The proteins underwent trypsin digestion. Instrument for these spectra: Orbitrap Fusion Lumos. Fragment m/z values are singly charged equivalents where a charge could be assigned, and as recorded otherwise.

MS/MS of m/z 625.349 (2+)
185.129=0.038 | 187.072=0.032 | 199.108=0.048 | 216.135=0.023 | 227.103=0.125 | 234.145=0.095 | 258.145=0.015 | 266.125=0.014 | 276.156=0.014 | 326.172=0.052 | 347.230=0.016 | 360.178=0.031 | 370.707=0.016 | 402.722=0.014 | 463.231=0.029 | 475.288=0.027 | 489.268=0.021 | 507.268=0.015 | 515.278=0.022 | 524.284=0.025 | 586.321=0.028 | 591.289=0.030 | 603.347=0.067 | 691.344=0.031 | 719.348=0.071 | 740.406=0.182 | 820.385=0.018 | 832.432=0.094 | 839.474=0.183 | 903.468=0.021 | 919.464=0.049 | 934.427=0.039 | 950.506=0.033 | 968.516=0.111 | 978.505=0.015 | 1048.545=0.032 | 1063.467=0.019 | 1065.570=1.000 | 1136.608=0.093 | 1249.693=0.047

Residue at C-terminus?
Lysine, symbol K.

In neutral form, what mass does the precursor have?
1248.683 Da, from (m/z − 1.00728) × 2.

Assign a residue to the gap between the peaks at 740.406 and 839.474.
Difference 99.068, in line with valine (V) (residue mass 99.068).

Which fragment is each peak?
234.15: y2 +SK, 347.23: y3 +I, 475.29: y4 +Q, 603.35: y5 +Q, 740.41: y6 +H, 370.71: y6^2+, 839.47: y7 +V, 968.52: y8 +E, 1065.57: y9 +P, 1136.61: y10 +A, 185.13: b2 +LA, 903.47: b8, 216.14: y2-H2O, 586.32: y5-NH3, 950.51: y8-H2O, 1048.55: y9-NH3, 524.28: y9-H2O^2+, 1249.69: precursor, 199.11: internal-PE-CO, 227.10: internal-PE, 266.13: internal-HQ, 326.17: internal-PEV, 463.23: internal-PEVH, 507.27: internal-HQQI, 591.29: internal-PEVHQ, 719.35: internal-PEVHQQ

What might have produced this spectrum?
LAPEVHQQISK
Probability: 0.99
Other possibilities: none close